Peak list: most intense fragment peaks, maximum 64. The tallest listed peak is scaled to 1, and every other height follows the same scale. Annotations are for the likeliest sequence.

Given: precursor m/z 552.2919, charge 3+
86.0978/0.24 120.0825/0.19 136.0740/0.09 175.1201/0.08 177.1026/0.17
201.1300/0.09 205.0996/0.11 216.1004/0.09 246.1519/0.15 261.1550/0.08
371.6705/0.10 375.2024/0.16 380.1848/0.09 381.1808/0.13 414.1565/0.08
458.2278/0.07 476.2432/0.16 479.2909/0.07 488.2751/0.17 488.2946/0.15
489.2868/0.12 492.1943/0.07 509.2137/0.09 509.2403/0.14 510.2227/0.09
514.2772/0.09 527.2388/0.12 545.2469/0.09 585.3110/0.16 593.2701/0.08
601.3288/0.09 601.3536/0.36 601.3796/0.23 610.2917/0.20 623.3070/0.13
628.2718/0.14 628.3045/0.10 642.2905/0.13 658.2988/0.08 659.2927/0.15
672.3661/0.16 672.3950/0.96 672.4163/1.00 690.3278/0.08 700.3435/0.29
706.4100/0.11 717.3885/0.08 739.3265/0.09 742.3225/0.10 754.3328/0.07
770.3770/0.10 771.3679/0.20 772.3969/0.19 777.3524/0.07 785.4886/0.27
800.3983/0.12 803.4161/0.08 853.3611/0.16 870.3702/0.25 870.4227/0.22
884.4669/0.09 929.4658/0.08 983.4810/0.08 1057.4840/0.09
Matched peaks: {"y1 +R": 175.1201, "y2 +A": 246.1519, "y3 +E": 375.2024, "y4 +L": 488.2751, "y5 +L": 601.3536, "y6 +A": 672.3950, "y7 +I": 785.4886, "y14³⁺": 514.2772, "b4": 414.1565, "b5 +I": 527.2388, "b6 +T": 628.3045, "b7 +N": 742.3225, "b8 +Q": 870.3702, "b9 +I": 983.4810, "b5-H2O": 509.2403, "b5-NH3": 510.2227, "b6-H2O": 610.2917, "b8-NH3": 853.3611, "immonium L/I": 86.0978}
Best candidate: NPDSITNQIALLEAR
Conf.: 99%
Not ruled out: none close
PTMs: none
Chemical formula: C70H119N21O25
Theoretical neutral mass: 1653.8686 Da
Mass error: -8.9 ppm
Cleavages seen: 12 of 14
From protein: Structural maintenance of chromosomes protein 4 (SMC4, Q9NTJ3)
Protein positions: 1068-1082
Observed mass: 1653.854 Da

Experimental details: Sample organism: Homo sapiens. Deep one-shot shotgun proteome profiling of a human induced pluripotent stem cell line using a two-meter monolithic silica C18 capillary column without prefractionation. Measurements were done in triplicate to build a customized protein database; there are no experimental groups. The sample: strain: induced pluripotent stem cell line 606A1, passage 46; material: cell lysate. Cleaved with trypsin. MS/MS acquired on TripleTOF 5600.